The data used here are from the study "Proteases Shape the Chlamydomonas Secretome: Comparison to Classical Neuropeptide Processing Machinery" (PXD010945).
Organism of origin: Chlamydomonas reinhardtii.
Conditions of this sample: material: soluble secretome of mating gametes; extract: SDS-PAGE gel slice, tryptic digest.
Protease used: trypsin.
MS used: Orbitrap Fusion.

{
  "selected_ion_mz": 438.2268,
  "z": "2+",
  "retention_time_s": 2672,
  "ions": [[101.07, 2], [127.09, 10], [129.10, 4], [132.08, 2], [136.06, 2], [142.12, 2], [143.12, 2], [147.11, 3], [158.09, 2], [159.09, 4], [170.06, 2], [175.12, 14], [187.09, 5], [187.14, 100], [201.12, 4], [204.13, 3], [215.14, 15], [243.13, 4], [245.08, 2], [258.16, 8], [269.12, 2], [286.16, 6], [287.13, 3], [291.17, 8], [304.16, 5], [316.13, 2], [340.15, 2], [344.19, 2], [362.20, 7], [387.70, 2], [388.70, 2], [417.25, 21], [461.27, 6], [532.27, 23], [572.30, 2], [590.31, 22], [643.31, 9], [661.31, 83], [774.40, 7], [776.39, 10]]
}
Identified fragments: y1+ (175.12) | y2+ (304.16) | y3+ (417.25) | y4+ (532.27) | y5+ (661.31) | y6+ (774.40) | y6++ (387.70) | b2+ (215.14) | y1-NH3+ (158.09) | y2-NH3+ (287.13) | y5-H2O+ (643.31) | a2+ (187.14) | int(LE) (243.13) | int(ED) (245.08)
First choice: TLEDLER (99%)
Precursor error: -0.6 ppm; Intensity explained: 70%; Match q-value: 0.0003; Source protein: 1-(5-phosphoribosyl)-5-[(5-phosphoribosylamino)methylideneamino] imidazole-4-carboxamide isomerase HISN3, chloroplastic (CHLRE_12g495300v5, A8JDM6); Residues: 251-257; Precursor neutral mass: 874.439 Da
Probably co-isolated: VWEVASGK, charge 2, m/z 438.23; its peaks: y1+ (147.11) | y2+ (204.13) | b2+ (286.16) | y3+ (291.17) | y4+ (362.20) | y5+ (461.27) | y6+ (590.31) | y7+ (776.39)